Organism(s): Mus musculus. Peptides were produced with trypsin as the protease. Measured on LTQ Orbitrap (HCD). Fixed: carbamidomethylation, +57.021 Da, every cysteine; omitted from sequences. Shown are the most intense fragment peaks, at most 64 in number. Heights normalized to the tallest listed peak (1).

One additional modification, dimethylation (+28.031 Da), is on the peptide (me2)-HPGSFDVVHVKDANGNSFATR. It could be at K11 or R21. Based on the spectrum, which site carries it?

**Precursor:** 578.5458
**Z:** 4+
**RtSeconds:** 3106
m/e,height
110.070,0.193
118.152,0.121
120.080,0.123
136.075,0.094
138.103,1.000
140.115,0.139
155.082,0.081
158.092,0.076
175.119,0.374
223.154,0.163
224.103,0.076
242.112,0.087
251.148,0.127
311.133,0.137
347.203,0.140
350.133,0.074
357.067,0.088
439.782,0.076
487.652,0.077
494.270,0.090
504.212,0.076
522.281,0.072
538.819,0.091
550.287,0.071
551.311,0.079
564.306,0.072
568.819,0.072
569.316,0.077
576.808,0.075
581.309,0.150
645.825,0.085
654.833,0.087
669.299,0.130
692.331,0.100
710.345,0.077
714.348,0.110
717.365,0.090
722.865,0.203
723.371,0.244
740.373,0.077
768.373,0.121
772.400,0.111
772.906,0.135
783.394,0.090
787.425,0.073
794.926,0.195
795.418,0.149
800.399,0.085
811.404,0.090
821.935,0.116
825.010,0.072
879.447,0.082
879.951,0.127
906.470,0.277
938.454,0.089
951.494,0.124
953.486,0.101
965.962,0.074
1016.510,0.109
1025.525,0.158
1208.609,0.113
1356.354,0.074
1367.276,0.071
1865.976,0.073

Compatible with y1 at 175.119, y3 at 347.203 and y5 at 581.309: K11. Not compatible: R21. The modification is on K11: (me2)-HPGSFDVVHVK(me2)DANGNSFATR.

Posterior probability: 90%
Peak annotations: {"a1": 138.103, "y1": 175.119, "b13++": 723.371, "y13++": 722.865, "immonium H": 110.070, "y5": 581.309, "y3": 347.203, "y14++ iso1": 772.906, "b6": 669.299, "y16++ iso1": 879.951, "immonium F": 120.080, "b7": 768.373, "y15++": 821.935, "y11": 1208.609, "y14++": 772.400, "y13-NH3++": 714.348, "y19-NH3++": 1016.510, "y4": 494.270, "internal-PGS": 242.112, "b15-NH3++": 800.399, "y12-NH3++": 645.825, "y16++": 879.447, "internal-PG": 155.082, "a7": 740.373, "y1-NH3": 158.092, "internal-PGS-H2O": 224.103, "internal-SFD": 350.133}